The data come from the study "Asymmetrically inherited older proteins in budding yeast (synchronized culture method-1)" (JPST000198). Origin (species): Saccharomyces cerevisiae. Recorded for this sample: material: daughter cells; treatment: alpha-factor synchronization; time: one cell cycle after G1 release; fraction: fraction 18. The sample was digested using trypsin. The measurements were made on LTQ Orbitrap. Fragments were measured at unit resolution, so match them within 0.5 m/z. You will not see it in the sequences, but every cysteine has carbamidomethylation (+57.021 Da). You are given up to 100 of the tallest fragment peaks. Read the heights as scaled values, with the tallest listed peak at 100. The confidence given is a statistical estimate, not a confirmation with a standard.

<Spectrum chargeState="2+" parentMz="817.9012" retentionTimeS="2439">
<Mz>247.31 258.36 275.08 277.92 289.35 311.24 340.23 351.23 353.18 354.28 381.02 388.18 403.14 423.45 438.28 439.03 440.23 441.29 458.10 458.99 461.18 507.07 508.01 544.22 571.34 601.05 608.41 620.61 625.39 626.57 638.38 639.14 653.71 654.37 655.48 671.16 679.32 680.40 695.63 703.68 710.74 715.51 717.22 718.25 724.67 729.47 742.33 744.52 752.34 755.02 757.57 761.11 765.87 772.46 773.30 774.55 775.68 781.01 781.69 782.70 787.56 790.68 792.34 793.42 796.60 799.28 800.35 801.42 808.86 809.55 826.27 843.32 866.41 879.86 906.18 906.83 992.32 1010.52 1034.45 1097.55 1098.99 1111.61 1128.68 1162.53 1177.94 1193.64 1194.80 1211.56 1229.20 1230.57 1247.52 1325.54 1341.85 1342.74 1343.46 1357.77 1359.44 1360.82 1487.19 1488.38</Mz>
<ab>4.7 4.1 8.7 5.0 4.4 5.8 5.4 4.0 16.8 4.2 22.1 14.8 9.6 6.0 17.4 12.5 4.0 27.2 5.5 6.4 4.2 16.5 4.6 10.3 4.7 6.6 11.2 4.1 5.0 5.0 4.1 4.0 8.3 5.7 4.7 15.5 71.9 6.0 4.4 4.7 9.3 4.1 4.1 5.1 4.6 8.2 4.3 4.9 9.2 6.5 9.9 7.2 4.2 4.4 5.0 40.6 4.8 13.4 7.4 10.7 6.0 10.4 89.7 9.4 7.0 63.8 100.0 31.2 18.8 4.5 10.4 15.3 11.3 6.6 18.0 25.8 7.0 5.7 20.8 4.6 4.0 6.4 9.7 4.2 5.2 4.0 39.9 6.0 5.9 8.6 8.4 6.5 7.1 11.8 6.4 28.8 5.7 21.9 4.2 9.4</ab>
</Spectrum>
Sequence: NYYCQNPSTLIQK[Label:13C(6)]
Probability: 0.99
Mods: a heavy SILAC label on K13
Theoretical neutral mass: 1633.7866 Da
Share of listed intensity explained: 30%
Cleavages seen: 7 of 12
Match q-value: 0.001
Observed mass: 1633.788 Da
Order not fixed by the main ion series: N1-Y2, P7-S8, L10-K13
Peak annotations: 608.41 -> y5 | 792.34 -> y7 | 1034.45 -> y9 | 1194.80 -> y10 | 1357.77 -> y11 | 679.32 -> y11 2+ | 441.29 -> b3 | 729.47 -> b5 | 843.32 -> b6 | 1128.68 -> b9 | 826.27 -> b6-NH3 | 1010.52 -> b8-NH3 | 808.86 -> precursor-H2O 2+ | 793.42 -> y7 13C